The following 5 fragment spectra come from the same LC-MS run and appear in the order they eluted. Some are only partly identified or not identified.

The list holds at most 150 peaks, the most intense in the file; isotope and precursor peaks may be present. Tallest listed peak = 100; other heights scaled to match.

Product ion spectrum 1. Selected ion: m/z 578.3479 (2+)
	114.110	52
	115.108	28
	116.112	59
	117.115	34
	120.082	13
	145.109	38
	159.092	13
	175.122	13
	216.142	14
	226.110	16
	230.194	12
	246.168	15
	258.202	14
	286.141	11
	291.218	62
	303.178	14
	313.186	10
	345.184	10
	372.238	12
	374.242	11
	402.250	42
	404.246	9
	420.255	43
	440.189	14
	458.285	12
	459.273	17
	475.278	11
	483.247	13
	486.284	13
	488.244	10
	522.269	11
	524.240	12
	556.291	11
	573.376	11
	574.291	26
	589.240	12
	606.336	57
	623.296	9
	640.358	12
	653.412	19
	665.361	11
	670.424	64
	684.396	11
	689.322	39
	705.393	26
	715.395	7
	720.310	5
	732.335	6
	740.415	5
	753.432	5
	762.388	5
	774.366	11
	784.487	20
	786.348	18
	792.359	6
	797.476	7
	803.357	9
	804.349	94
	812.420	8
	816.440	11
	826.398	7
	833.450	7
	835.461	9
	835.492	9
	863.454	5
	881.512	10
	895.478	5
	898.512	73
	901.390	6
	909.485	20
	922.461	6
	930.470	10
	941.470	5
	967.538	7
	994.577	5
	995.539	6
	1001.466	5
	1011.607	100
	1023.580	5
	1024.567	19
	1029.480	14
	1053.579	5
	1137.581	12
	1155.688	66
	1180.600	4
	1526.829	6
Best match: [+144.1021]-INNPTILAR [80%]
Neutral mass: 1154.681 Da
What each peak is:
y8: 898.512
y6: 670.424
tag reporter: 116.112
tag reporter: 114.110
cleaved tag: 145.109
tag reporter: 117.115
tag reporter: 115.108
y7: 784.487
y6-NH3: 653.412
y1: 175.122
b3: 486.284
b2: 372.238
a1: 230.194
a3: 458.285
y5: 573.376
b5: 684.396
b6: 797.476

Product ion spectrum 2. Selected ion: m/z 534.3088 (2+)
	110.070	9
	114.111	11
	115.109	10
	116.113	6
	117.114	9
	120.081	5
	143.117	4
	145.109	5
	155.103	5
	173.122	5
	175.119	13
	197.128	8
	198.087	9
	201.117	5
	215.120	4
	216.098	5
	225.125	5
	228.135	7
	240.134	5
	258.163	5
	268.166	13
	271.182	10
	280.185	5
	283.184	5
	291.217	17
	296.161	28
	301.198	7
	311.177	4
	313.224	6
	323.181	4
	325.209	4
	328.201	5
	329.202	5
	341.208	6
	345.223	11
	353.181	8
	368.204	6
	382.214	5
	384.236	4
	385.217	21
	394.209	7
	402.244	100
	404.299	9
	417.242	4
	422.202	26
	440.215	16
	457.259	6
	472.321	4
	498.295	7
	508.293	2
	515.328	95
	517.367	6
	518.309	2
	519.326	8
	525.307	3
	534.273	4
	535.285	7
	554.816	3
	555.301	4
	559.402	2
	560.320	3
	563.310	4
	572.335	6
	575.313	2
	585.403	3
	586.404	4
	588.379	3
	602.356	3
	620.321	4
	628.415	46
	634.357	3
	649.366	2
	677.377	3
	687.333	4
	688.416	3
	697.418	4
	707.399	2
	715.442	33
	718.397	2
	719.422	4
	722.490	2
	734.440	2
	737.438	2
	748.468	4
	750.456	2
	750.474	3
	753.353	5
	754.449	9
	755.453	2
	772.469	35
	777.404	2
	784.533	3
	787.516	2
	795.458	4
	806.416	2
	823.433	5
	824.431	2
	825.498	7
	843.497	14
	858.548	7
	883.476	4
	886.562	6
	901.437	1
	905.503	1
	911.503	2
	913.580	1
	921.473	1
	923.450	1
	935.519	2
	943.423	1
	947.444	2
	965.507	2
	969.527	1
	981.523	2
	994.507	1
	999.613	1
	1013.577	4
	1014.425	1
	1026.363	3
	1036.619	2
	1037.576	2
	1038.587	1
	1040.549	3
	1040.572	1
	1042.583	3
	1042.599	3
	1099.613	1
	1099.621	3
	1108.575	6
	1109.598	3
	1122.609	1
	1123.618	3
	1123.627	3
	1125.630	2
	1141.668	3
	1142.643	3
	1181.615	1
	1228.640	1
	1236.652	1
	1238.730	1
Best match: unassigned
Neutral mass: 1066.603 Da

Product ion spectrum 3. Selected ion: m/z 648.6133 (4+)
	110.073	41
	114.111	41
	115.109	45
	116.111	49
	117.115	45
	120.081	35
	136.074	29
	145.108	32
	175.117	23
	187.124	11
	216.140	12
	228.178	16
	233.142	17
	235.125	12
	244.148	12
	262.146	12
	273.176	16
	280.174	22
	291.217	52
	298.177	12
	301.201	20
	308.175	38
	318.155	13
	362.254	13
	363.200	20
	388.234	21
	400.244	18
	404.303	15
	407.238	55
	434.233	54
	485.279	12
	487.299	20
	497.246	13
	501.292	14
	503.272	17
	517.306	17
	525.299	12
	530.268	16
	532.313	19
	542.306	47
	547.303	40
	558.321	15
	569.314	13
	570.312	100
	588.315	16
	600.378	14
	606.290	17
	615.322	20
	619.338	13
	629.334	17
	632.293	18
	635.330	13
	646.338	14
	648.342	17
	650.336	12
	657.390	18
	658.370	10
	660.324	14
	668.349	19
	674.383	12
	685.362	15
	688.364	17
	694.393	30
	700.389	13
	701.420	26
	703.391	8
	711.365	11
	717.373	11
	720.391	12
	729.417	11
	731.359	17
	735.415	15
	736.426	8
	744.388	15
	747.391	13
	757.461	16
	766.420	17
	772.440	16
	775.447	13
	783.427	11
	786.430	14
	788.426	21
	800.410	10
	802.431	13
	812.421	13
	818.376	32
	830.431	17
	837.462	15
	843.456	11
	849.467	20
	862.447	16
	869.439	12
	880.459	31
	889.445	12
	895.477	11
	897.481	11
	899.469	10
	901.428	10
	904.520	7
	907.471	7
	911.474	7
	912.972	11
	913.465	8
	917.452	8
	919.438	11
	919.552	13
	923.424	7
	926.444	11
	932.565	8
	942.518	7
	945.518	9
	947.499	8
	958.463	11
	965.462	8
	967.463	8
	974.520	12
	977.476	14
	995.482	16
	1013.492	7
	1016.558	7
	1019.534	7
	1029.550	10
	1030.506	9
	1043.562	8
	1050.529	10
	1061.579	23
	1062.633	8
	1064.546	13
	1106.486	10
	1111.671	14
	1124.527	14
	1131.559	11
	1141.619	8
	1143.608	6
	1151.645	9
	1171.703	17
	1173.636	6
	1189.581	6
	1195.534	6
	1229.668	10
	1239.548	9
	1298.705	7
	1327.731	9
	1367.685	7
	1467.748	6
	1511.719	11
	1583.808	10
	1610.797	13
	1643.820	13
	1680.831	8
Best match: no peptide assigned
Neutral mass: 2590.424 Da

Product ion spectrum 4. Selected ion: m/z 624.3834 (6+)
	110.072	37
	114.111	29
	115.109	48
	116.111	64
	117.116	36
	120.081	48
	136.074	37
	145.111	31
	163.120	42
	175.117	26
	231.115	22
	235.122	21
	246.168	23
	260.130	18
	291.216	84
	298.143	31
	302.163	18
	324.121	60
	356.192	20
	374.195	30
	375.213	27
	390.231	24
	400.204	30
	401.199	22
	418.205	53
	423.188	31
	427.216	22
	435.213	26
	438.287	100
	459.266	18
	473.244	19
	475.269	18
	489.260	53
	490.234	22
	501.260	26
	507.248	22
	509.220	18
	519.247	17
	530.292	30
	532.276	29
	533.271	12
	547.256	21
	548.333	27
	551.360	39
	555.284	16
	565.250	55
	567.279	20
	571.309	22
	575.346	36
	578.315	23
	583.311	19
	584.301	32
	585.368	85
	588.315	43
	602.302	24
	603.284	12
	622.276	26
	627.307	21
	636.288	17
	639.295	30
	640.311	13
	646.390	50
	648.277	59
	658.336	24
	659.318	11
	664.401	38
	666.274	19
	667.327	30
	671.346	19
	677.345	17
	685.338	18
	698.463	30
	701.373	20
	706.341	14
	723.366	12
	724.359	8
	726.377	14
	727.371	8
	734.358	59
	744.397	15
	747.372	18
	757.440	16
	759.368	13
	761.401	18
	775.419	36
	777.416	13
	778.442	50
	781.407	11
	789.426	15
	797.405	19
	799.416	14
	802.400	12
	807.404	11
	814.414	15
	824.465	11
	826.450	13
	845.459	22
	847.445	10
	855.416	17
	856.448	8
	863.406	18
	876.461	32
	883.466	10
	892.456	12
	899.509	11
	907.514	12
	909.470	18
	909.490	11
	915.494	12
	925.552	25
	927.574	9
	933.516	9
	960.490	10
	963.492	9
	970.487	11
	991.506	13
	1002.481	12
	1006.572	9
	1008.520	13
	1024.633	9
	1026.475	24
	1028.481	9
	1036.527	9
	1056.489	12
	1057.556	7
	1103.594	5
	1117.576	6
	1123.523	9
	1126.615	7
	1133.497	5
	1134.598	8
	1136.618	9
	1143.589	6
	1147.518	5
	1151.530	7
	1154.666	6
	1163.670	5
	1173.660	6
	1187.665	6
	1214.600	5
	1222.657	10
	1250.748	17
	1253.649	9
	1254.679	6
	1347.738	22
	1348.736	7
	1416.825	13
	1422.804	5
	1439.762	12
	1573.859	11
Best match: none found
Neutral mass: 3740.257 Da

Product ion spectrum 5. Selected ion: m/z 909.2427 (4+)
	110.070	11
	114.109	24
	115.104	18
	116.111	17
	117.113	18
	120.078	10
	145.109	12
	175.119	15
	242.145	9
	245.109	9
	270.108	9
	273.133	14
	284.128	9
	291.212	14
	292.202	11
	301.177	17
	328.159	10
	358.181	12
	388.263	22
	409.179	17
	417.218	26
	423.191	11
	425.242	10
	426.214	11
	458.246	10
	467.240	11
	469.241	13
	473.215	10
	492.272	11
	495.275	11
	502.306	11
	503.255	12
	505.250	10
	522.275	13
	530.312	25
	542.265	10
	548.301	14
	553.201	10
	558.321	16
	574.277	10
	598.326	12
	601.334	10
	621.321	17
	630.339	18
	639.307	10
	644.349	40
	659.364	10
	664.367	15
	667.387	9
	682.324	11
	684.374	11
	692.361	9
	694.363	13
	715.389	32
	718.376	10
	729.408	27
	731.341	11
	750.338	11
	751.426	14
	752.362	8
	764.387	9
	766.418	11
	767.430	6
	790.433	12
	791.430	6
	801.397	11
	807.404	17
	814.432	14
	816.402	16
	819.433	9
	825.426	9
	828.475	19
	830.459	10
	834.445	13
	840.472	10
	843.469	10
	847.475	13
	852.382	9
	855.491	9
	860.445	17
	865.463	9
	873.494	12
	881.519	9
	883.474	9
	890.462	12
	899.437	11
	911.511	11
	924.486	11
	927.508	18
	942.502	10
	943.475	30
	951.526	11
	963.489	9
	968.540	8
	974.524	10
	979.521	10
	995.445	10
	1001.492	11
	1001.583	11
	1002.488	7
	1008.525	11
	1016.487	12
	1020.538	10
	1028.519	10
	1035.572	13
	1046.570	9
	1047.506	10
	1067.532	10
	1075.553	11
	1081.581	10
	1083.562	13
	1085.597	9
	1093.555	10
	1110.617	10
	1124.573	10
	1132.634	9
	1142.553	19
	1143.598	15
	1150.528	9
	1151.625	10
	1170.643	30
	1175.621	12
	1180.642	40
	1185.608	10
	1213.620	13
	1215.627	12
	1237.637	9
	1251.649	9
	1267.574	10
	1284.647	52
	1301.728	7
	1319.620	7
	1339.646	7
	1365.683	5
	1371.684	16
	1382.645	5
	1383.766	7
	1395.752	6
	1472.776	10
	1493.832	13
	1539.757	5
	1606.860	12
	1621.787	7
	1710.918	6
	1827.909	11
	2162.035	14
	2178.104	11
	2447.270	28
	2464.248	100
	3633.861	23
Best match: [+144.1021]-SQGINAINLDPGDRLVAVGLSDGQREFMLFTR [90%]
PTMs: an iTRAQ 4-plex tag on the N-terminus | Protein's organism: Acidithiobacillus ferrooxidans | Neutral mass: 3632.942 Da
What each peak is:
y22: 2464.248
y10: 1284.647
b5: 644.349
b6: 715.389
y7: 943.475
b10: 1170.643
y22-NH3: 2447.270
b3: 417.218
b4: 530.312
tag reporter: 114.109
b7: 828.475
tag reporter: 115.104
tag reporter: 117.113
y23 3+: 860.445
tag reporter: 116.111
y1: 175.119
y6: 814.432
b22 2+: 1175.621
cleaved tag: 145.109
y11 3+: 467.240
b8-H2O: 924.486
internal PGDR: 426.214
y8-H2O: 1081.581
Imm-F: 120.078
b8: 942.502
y30 4+: 819.433
y17 2+: 963.489
internal DPG: 270.108
y11-NH3: 1382.645

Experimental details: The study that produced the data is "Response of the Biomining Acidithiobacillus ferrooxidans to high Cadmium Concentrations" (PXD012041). Sampled organism(s): Acidithiobacillus ferrooxidans ATCC 53993. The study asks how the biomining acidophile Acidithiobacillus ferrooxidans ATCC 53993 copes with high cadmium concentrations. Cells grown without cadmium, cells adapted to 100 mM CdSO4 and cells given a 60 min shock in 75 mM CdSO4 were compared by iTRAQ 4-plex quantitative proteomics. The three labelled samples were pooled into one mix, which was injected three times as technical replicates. Experimental condition: strain: ATCC 53993; material: cells; itraq mix: control (114), adapted to 100 mM CdSO4 (115), 60 min shock in 75 mM CdSO4 (116). Enzymatic digestion was performed using trypsin. Recorded on TripleTOF 5600.